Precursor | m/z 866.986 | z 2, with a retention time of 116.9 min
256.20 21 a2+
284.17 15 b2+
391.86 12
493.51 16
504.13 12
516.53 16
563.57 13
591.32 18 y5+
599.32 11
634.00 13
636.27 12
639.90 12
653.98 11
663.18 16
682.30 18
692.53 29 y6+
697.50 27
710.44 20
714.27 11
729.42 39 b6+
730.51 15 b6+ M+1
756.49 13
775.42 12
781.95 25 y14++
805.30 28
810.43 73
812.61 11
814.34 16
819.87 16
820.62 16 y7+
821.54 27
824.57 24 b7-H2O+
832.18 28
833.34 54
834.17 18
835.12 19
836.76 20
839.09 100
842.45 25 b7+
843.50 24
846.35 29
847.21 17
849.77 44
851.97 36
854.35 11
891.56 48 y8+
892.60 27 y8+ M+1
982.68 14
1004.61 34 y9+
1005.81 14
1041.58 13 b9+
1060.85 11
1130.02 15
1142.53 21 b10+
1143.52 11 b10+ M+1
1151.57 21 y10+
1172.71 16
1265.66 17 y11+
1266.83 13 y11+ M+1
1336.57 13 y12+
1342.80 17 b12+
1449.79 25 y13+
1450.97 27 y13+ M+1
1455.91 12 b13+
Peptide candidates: {"[Carbamidomethyl]-ILLANFLAQTEALMK": 0.70}

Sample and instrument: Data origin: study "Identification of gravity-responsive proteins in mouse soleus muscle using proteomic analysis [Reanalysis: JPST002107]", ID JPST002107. Material from Mus musculus was analysed. Proteomic study of mouse soleus muscle under altered gravity (spaceflight, hypergravity and hindlimb unloading) to find gravity-responsive proteins linked to muscle and bone loss. Muscles from male C57BL/6J mice were analysed against matched controls, and soluble and insoluble protein fractions appear to have been measured separately. Soleus muscle proteins, apparently split into soluble and insoluble fractions, tryptic digestion, LC-MS/MS data-dependent acquisition on LTQ Orbitrap Elite; Mascot search against UniProt, 1% FDR; label-free quantification in Progenesis. The enzyme used for digestion was trypsin. Spectra from LTQ Orbitrap Elite, fragmentation method CID. The fragment scans are low resolution (about ±0.5 m/z).